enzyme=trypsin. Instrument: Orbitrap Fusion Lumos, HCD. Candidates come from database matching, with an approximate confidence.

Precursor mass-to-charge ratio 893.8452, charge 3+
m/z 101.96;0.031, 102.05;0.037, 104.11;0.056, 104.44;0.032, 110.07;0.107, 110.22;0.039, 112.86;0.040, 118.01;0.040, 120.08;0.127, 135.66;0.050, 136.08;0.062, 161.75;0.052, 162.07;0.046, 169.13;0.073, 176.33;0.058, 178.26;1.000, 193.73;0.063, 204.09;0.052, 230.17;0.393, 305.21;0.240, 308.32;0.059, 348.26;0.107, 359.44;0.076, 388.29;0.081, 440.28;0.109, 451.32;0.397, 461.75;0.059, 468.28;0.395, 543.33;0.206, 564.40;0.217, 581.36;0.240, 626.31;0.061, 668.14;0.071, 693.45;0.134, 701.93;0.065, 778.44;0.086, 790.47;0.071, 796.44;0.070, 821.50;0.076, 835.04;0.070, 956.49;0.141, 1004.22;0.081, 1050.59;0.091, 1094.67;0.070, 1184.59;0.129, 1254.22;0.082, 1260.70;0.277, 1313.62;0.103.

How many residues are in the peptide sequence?
It has 14 residues.

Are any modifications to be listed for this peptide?
Affirmative: a TMTpro tag on the N-terminus, carbamidomethylation on C5, a TMTpro tag on K10 and a TMTpro tag on K14.

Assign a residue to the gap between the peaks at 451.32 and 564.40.
Between the peaks lies a gap of 113.08, matching leucine or isoleucine (L/I), for which the residue mass is 113.08.

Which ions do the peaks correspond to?
imm E: 102.05
imm Y: 136.08
cleaved tag: 305.21
a1: 440.28
y1: 451.32
b1: 468.28
y2: 564.40
b2: 581.36
y3: 693.45
b4-H2O: 778.44
DEIK[TMTpro] internal: 790.47
y4: 821.50
b5: 956.49
b7: 1184.59
b8: 1313.62

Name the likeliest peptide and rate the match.
[TMTpro]-YISQC[Carbamidomethyl]IDEIK[TMTpro]QELK[TMTpro]
Match probability: 0.99

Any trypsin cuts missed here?
1 in total, after K10.

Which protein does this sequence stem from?
AP-3 complex subunit delta-1 (Ap3d1, O54774), residues 35 to 48.

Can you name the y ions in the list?
y1, y2, y3 and y4.